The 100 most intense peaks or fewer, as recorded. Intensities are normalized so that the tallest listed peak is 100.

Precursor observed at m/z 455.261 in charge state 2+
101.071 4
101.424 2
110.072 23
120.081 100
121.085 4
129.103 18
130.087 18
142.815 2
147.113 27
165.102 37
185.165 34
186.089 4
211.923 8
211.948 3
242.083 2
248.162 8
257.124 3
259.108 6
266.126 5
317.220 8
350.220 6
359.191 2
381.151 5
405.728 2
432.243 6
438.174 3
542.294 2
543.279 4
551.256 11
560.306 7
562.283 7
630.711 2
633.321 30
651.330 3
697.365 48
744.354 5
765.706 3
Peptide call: VIHQDGIK
Estimated probability: 99%
Alternatives: none close
Molecular formula: C40H68N12O12
Calculated monoisotopic mass: 908.5080 Da
Protein match: 4-deoxy-L-threo-5-hexosulose-uronate ketol-isomerase (kduI, P50843)
Neutral mass: 908.507 Da
Order not fixed by the main ion series: G6-I7
Annotation: 147.113 (y1+) | 317.220 (y3+) | 432.243 (y4+) | 560.306 (y5+) | 697.365 (y6+) | 405.728 (y7++) | 350.220 (b3+) | 129.103 (y1-H2O+) | 130.087 (y1-NH3+) | 542.294 (y5-H2O+) | 543.279 (y5-NH3+) | 185.165 (a2+) | 266.126 (internal HQ) | 381.151 (internal HQD) | 438.174 (internal HQDG) | 101.071 (Q immonium) | 110.072 (H immonium)

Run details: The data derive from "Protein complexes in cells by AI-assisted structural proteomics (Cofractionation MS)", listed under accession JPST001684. The biological material was derived from Bacillus subtilis subsp. subtilis str. 168. Sample details: strain: 168. Digestion: trypsin. The experiment used Q Exactive as its mass spectrometer.